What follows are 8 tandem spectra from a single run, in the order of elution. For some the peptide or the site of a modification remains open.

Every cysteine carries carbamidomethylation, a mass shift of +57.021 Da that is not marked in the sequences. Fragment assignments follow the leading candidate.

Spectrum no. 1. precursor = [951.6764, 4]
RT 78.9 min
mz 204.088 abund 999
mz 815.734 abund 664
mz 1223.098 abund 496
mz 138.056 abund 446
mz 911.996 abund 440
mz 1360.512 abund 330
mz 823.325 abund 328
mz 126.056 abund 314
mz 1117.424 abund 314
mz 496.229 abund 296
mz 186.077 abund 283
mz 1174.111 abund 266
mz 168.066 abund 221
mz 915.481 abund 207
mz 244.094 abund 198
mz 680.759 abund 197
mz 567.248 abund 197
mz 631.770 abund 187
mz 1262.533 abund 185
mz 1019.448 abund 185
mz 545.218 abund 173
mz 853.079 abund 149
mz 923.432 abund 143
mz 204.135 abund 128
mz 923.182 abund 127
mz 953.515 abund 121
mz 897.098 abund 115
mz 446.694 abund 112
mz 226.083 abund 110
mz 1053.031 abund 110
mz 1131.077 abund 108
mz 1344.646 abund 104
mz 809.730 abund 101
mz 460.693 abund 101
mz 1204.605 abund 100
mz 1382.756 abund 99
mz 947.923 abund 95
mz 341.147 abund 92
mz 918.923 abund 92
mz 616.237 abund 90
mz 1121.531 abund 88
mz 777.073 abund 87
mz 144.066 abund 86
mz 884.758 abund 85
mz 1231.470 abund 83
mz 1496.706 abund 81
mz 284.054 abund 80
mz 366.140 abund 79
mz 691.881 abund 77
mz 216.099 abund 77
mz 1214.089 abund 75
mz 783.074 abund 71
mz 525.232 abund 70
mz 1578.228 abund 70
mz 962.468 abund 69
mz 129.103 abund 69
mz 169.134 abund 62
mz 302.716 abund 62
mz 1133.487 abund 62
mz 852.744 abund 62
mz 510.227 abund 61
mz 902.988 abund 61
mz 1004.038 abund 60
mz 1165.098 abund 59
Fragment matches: y21^3+ at 815.734 | y21^2+ at 1223.098 | y16^2+ at 911.996 | y21-H3PO4^2+ at 1174.111 | y8 at 915.481 | y2 at 204.135 | y17-H3PO4^2+ at 953.515 | y18^2+ at 1053.031 | y23^2+ at 1344.646 | y12 at 1382.756 | int(NEP) at 341.147 | y12^2+ at 691.881 | y21-H2O^2+ at 1214.089 | y1-H2O at 129.103 | y16-H2O^2+ at 902.988 | y18-H3PO4^2+ at 1004.038
Call: VTNHEDGS(+79.97)PVNEPNETT(+79.97)PLTEPEKLPLKEEDGK 0.75; VT(+79.97)NHEDGSPVNEPNETT(+79.97)PLTEPEKLPLKEEDGK 0.05
Same sequence; the site is what is uncertain.

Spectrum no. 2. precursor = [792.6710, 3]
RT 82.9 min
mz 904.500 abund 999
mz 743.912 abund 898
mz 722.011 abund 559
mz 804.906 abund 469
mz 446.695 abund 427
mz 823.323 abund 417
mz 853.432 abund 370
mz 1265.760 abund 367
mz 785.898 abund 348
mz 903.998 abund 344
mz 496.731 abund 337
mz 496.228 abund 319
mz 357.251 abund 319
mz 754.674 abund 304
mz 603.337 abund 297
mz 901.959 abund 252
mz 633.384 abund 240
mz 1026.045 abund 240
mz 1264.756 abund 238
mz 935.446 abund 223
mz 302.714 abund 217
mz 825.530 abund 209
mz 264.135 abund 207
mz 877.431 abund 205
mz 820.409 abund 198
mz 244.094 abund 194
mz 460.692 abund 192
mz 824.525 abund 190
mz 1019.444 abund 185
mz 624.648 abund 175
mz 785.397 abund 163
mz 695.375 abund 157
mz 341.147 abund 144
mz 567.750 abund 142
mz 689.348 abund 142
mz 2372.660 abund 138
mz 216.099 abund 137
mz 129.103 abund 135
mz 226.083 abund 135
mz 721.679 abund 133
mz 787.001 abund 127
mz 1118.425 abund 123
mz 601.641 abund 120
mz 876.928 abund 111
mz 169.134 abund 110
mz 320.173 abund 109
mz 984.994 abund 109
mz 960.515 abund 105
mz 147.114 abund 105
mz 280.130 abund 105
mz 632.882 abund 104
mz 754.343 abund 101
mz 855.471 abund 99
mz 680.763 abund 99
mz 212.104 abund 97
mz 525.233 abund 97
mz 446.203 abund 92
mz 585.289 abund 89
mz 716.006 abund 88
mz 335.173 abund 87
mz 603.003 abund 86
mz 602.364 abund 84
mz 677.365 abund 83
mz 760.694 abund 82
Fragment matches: y16-H3PO4^2+ 13C at 877.431 | y14^2+ at 785.397 | p-NH3^3+ at 787.001 | y16-H3PO4^2+ at 876.928 | y5 at 602.364
Call: QS(+79.97)VMNS(+79.97)PTATMNNTHSNILR 0.60

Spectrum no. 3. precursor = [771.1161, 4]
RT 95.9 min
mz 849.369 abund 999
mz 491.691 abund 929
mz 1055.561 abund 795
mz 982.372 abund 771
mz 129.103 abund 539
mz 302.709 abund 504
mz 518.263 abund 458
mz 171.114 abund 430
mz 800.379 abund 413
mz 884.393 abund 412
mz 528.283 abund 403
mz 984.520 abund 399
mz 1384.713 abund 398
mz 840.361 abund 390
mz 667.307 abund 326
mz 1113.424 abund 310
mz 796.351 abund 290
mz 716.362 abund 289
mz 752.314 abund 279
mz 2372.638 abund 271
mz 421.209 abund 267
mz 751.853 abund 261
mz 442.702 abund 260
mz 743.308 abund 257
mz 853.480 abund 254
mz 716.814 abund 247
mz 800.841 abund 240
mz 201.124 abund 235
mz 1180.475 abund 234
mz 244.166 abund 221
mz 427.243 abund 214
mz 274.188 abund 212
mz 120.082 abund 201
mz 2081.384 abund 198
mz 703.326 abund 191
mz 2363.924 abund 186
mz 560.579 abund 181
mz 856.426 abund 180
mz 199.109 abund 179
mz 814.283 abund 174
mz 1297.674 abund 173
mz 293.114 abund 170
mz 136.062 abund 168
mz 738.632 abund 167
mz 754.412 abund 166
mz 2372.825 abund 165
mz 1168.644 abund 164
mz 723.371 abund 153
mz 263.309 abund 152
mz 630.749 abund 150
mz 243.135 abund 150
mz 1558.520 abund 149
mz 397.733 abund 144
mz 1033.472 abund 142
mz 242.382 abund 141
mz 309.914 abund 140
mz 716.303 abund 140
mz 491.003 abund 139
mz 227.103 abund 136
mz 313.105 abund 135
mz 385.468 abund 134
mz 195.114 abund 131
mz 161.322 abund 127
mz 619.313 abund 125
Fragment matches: y15^2+ at 849.369 | y8^2+ at 491.691 | b10 at 1055.561 | y8 at 982.372 | y1-H2O at 129.103 | int(PPPPE) at 518.263 | int(PT-CO) at 171.114 | y15-H3PO4^2+ at 800.379 | y8-H3PO4 at 884.393 | b10^2+ at 528.283 | b9 at 984.520 | b13 at 1384.713 | y15-H2O^2+ at 840.361 | y13^2+ at 752.314 | int(PPPE) at 421.209 | y14-H3PO4^2+ at 751.853 | y8-H3PO4^2+ at 442.702 | y13-H2O^2+ at 743.308 | b8 at 853.480 | y14^2+ at 800.841 | int(SL) at 201.124 | y10 at 1180.475 | y2 at 244.166 | b8^2+ at 427.243 | y13-H3PO4^2+ at 703.326 | int(PT) at 199.109 | y6 at 814.283 | b7 at 754.412 | b11 at 1168.644 | int(LE) at 243.135 | y6-H3PO4 at 716.303 | int(PE) at 227.103 | int(PP) at 195.114 | int(PPPEPT) at 619.313
Call: KAPQSLEVMAIESPPPPEPTPADCQS(+79.97)PK 0.90
Cleavages seen: 12 of 27

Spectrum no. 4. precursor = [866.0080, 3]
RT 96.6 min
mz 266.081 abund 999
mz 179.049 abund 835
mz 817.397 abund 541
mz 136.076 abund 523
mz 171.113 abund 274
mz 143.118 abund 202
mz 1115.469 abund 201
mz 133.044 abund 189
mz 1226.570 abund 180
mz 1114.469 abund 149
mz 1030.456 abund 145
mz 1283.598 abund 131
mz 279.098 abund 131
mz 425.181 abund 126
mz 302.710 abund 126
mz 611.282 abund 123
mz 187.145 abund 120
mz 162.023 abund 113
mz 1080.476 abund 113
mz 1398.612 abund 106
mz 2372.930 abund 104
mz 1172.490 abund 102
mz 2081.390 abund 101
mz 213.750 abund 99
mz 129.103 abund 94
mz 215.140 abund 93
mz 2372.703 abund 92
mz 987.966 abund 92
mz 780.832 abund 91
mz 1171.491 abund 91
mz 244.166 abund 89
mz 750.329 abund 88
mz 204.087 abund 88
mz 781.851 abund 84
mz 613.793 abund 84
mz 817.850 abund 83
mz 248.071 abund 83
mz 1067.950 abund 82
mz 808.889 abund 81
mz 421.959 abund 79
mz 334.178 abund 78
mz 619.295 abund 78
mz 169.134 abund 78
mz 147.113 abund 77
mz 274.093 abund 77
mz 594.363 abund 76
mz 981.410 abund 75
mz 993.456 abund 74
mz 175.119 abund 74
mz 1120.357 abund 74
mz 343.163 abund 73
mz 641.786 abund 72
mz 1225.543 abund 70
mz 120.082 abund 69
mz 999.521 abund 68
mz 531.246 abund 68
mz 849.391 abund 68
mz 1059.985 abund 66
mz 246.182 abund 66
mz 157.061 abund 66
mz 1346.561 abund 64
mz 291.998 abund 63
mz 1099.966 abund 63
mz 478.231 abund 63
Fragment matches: y2 at 266.081 | y1 at 179.049 | y10 13C at 1115.469 | imm(C(cam)) at 133.044 | y10 at 1114.469 | a2 at 187.145 | y11 13C at 1172.490 | b2 at 215.140 | y11 at 1171.491 | y2-H2O at 248.071 | b10-H2O at 1120.357
Call: TLSQS(+79.97)S(+79.97)ESGTLSSGPPGHTMEVSC 0.10; TLSQS(+79.97)SES(+79.97)GTLSSGPPGHTMEVSC 0.05; TLS(+79.97)QSS(+79.97)ESGTLSSGPPGHTMEVSC 0.05; TLS(+79.97)QS(+79.97)SESGTLSSGPPGHTMEVSC 0.05
Same sequence; the site is what is uncertain.

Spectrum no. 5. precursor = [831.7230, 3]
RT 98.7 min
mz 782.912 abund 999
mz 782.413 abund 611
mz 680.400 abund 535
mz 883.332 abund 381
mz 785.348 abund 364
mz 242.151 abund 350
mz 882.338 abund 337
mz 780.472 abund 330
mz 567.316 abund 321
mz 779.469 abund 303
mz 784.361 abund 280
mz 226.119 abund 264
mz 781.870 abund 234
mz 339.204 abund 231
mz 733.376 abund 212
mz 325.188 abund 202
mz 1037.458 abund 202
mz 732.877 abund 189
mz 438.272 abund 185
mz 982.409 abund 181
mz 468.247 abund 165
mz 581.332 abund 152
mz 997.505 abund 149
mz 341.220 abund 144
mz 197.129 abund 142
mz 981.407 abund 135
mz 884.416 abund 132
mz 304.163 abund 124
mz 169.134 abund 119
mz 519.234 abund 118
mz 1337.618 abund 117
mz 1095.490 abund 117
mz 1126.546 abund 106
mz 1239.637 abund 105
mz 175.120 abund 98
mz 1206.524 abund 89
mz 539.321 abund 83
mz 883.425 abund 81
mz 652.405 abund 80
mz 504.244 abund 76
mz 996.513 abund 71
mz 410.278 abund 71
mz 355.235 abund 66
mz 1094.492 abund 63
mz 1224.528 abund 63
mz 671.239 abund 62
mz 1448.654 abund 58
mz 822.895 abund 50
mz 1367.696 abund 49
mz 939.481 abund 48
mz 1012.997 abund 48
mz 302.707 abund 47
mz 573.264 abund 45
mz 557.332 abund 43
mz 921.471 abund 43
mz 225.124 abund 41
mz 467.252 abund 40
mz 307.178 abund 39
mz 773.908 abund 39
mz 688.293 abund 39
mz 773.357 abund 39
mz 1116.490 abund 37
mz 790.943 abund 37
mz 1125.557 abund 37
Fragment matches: b2 at 242.151 | y9 at 1037.458 | b4 at 438.272 | b3 at 341.220 | y9^2+ at 519.234 | b5 at 539.321 | a4 at 410.278 | y9-H3PO4 at 939.481 | y5 at 557.332 | b2-NH3 at 225.124
Call: LQVPTPEEM(+15.99)SNLTPESS(+79.97)PELAK 0.55; LQVPTPEEM(+15.99)SNLTPES(+79.97)SPELAK 0.35
Same sequence; the site is what is uncertain.

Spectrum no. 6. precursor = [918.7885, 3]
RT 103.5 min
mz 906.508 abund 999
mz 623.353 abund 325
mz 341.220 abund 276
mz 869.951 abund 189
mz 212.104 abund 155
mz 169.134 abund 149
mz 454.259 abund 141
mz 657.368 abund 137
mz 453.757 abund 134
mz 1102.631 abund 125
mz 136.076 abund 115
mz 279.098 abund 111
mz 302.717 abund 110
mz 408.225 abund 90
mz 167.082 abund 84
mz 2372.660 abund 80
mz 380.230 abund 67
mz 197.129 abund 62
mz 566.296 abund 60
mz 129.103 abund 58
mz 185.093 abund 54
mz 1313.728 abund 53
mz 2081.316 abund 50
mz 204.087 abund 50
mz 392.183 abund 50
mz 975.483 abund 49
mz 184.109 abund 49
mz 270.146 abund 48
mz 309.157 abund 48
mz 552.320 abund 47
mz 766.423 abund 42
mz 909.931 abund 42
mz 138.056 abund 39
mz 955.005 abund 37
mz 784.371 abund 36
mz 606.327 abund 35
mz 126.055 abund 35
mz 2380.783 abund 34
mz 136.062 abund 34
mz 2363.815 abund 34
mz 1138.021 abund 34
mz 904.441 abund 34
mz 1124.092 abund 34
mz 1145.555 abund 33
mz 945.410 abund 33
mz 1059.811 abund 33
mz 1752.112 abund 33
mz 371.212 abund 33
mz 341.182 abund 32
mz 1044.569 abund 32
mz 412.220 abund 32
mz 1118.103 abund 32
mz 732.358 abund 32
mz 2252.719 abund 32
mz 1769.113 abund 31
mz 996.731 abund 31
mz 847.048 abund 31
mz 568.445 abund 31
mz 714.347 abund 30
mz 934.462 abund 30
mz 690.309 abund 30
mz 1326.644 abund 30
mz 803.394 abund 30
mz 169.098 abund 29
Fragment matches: y9 at 906.508 | y6 at 623.353 | y3 at 341.220 | int(PN) at 212.104 | int(PV-CO) at 169.134 | y9^2+ 13C at 454.259 | y13^2+ at 657.368 | y9^2+ at 453.757 | y11 at 1102.631 | imm(Y) at 136.076 | b2 at 279.098 | int(PNPV) at 408.225 | int(PS-H2O) at 167.082 | int(PV) at 197.129 | int(PSVPAN) at 566.296 | y1-H2O at 129.103 | int(PS) at 185.093 | y13 at 1313.728 | b3 at 392.183 | b10 at 975.483 | int(PN-CO) at 184.109 | int(PAT) at 270.146 | int(PNP) at 309.157 | y6-NH3 at 606.327 | b9 at 904.441 | b12-H3PO4 at 1145.555 | int(PATA) at 341.182 | int(PATAA) at 412.220 | b7 at 732.358 | b7-H2O at 714.347 | b8 at 803.394 | int(PA) at 169.098
Call: YDIPATAATATS(+79.97)PTPNPVPSVPANPPK 0.65; YDIPATAATATSPT(+79.97)PNPVPSVPANPPK 0.15; YDIPATAATAT(+79.97)SPTPNPVPSVPANPPK 0.10
Same sequence; the site is what is uncertain.

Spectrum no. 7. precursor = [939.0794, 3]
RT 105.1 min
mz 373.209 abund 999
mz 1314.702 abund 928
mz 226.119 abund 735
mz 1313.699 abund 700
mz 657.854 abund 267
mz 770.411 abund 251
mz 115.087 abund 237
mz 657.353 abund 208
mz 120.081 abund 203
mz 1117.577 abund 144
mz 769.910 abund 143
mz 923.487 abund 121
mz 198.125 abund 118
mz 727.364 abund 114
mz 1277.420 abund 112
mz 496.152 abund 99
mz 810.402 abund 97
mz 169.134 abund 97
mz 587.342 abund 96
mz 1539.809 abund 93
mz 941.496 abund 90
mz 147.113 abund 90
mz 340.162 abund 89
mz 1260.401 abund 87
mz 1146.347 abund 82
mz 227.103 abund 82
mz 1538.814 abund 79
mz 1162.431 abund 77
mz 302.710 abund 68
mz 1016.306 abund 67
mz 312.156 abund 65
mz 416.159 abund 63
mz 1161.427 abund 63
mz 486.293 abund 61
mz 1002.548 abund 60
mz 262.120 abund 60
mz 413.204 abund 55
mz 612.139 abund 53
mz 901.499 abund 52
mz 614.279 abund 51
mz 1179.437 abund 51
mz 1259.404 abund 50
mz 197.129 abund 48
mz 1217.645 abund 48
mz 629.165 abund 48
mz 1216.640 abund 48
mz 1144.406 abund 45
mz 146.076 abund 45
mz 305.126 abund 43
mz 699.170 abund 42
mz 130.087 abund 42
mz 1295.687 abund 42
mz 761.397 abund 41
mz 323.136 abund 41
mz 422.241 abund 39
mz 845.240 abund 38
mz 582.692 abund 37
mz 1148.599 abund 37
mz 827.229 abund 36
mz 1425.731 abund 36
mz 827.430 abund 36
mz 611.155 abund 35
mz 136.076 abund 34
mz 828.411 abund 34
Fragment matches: y3 at 373.209 | y12 13C at 1314.702 | int(PQ) at 226.119 | y12 at 1313.699 | y12^2+ 13C at 657.854 | y14^2+ 13C at 770.411 | y12^2+ at 657.353 | imm(F) at 120.081 | y10 at 1117.577 | y14^2+ at 769.910 | int(PQ-CO) at 198.125 | b11 at 1277.420 | int(PV-CO) at 169.134 | y5 at 587.342 | y14 13C at 1539.809 | y1 at 147.113 | int(NPQ) at 340.162 | b11-NH3 at 1260.401 | b10-NH3 at 1146.347 | int(PE) at 227.103 | y14 at 1538.814 | b9 at 1016.306 | int(PVD) at 312.156 | b4-H3PO4 at 416.159 | y4 at 486.293 | y9 at 1002.548 | int(NF) at 262.120 | int(PVDT) at 413.204 | b5-NH3 at 612.139 | y8 at 901.499 | int(PVDTSN) at 614.279 | b11-H3PO4 at 1179.437 | b11-H2O at 1259.404 | int(PV) at 197.129 | y11 13C at 1217.645 | b5 at 629.165 | y11 at 1216.640 | b6-NH3 at 699.170 | y1-NH3 at 130.087 | y12-H2O at 1295.687 | y14-NH3^2+ at 761.397 | int(PQPV) at 422.241 | b7 at 845.240 | b7-H2O at 827.229 | b5-H2O at 611.155
Call: QS(+79.97)SMDSEGNFNPQPVDTSNITIPEK 0.55; QSS(+79.97)MDSEGNFNPQPVDTSNITIPEK 0.45
Same sequence; the site is what is uncertain.

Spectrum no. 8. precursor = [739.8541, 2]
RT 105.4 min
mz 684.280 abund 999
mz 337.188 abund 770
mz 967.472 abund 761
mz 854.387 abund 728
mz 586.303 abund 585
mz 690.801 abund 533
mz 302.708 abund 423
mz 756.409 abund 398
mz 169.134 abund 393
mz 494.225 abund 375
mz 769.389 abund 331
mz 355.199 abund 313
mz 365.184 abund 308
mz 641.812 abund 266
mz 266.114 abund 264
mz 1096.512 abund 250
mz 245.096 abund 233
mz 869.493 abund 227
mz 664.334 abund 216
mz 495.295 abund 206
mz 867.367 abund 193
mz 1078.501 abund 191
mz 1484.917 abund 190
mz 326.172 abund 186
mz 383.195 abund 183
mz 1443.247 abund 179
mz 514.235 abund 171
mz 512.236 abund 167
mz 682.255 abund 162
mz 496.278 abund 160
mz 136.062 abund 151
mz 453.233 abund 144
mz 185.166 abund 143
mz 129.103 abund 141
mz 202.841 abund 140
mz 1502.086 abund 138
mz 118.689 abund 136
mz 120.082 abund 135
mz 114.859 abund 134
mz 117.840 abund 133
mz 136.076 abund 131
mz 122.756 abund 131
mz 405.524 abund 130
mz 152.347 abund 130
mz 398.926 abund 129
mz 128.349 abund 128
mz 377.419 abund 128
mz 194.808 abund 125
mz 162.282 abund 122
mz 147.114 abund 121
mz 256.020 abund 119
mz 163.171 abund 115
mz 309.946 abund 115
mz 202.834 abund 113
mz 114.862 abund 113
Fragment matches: y5 at 684.280 | y8 at 967.472 | y7 at 854.387 | y5-H3PO4 at 586.303 | y7-H3PO4 at 756.409 | b5-H2O at 494.225 | a4 at 355.199 | b4-H2O at 365.184 | b3-H2O at 266.114 | y9 at 1096.512 | y8-H3PO4 at 869.493 | b7-H2O at 664.334 | y9-H2O at 1078.501 | int(PVE) at 326.172 | b4 at 383.195 | b5 at 512.236 | int(PVEIG) at 496.278 | y1-H2O at 129.103 | y1 at 147.114
Call: EGPVEIGLPCS(+79.97)IK 0.90
Cleavages seen: 5 of 12

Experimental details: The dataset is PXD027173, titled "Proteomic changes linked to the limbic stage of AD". This one is from Homo sapiens. Sample details: material: brain tissue, perirhinal cortex; clinical group: Alzheimer's disease (Braak stage III-IV); extract: Fe(III)-IMAC phosphopeptide enrichment. The sample was digested using trypsin. Acquired on Q Exactive HF with HCD.